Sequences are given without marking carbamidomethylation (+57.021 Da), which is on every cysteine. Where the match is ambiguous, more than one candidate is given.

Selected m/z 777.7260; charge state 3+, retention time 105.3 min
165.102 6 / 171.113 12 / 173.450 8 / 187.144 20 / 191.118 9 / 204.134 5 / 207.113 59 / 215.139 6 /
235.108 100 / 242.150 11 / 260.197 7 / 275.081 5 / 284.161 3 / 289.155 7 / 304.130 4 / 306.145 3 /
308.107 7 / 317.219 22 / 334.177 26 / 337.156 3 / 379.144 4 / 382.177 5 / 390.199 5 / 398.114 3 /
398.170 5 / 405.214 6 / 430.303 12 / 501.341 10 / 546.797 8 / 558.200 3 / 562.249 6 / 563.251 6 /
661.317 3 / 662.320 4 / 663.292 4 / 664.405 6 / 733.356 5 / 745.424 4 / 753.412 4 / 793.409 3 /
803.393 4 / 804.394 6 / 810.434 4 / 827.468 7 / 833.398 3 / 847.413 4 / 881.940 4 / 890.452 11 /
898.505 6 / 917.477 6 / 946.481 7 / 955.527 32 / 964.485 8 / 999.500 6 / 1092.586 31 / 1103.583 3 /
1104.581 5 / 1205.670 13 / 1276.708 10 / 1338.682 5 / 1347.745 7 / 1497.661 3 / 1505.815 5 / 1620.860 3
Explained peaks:
260.197 → y2 +LK
317.219 → y3 +G
430.303 → y4 +L
501.341 → y5 +A
664.405 → y6 +Y
827.468 → y7 +Y
898.505 → y8 +A
955.527 → y9 +G
1092.586 → y10 +H
546.797 → y10 2+
1205.670 → y11 +L
1276.708 → y12 +A
1347.745 → y13 +A
1505.815 → y15 +GT
753.412 → y15 2+
810.434 → y16 2+ +N
890.452 → y17 2+ +C
999.500 → y19 2+ +AF
235.108 → b2 +YA
334.177 → b3 +V
405.214 → b4 +A
881.940 → y17-NH3 2+
207.113 → a2
171.113 → int. AV
242.150 → int. AVA
275.081 → int. CN
308.107 → int. FC
379.144 → int. AFC
398.170 → int. AYY
Candidate sequences:
* YAVAFCNGTAALHGAYYALGLK (near certain)
Mods: only the fixed ones | Chemical formula: C108H159N27O29S | Monoisotopic mass: 2330.1518 Da | Error: +1.9 ppm | Share of listed intensity explained: 70% | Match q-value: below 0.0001 | Protein match: UDP-4-keto-6-deoxy-N-acetylglucosamine 4-aminotransferase (pseC, D5RFF7) | Protein positions: 49-70 | Neutral mass: 2330.156 Da | Residues whose order the peaks leave open: Y1-A2, G8-T9, L21-K22

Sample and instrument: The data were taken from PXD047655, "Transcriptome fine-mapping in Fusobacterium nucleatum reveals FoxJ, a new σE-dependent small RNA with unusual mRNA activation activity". This sample is of Fusobacterium nucleatum subsp. nucleatum ATCC 23726 origin. The sample: strain: ATCC 23726; material: cells; genome: NZ_CP028109.1. Digestion was done with trypsin. Spectra were acquired by HCD fragmentation; the instrument was Orbitrap Fusion.